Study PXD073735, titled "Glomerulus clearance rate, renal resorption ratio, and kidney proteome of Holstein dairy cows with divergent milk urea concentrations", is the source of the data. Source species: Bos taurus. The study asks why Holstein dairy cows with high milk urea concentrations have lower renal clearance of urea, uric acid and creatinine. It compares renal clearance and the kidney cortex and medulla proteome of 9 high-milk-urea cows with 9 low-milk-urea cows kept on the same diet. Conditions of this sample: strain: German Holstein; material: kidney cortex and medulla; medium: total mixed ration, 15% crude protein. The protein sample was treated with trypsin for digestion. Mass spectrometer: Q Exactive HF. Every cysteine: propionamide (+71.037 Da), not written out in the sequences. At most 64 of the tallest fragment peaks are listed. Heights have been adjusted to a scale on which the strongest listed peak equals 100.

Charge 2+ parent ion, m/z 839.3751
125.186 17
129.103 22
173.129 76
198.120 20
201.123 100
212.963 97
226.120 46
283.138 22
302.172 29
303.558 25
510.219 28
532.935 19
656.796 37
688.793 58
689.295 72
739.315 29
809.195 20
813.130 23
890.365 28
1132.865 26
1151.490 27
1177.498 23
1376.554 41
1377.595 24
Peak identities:
* 201.123 = b2
* 173.129 = a2
* 689.295 = y11 2+ M+1
* 688.793 = y11 2+
* 226.120 = int PQ
* 1376.554 = y11
* 302.172 = b3
* 739.315 = y12 2+
* 890.365 = y7
* 510.219 = y8-H2O 2+
* 1151.490 = y9
* 129.103 = y1-H2O
Possible peptides:
1. TVTPQNFSNYESM(+31.99)K [35%]